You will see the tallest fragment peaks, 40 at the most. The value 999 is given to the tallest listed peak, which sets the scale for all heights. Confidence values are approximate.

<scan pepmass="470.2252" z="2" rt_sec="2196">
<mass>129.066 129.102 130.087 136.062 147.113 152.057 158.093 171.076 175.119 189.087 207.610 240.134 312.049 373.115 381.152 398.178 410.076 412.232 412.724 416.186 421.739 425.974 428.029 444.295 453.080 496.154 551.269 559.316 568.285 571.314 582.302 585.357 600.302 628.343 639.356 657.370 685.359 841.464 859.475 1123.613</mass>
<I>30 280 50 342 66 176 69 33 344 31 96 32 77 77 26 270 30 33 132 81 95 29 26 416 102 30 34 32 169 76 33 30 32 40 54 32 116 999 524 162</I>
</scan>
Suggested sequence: RGS[+79.9663]DIGVR (0.99)
Formula: C34H63N14O15P
Precursor mass error: +2.5 ppm
Explained intensity: 28%
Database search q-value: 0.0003
Residues the ladder does not order: R1-S3, I5-V7
Fragment assignments: 175.119: y1, 444.295: y4, 559.316: y5, 496.154: b4, 158.093: y1-NH3, 628.343: y6-H3PO4, 685.359: y7-H3PO4, 398.178: b4-H3PO4, 568.285: b6-H3PO4

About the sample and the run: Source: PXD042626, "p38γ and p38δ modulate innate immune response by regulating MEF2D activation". Organism(s): Mus musculus. Peritoneal macrophage lysate (0.5 mg) reduced with TCEP, alkylated with chloroacetamide, trypsin digested; TiO2 phosphopeptide enrichment, HLB desalting; nano reversed-phase LC 240-min gradient, Q Exactive, top-12 data-dependent HCD; PEAKS search. Peptides were generated by digestion with trypsin. Spectra were acquired on Q Exactive HF.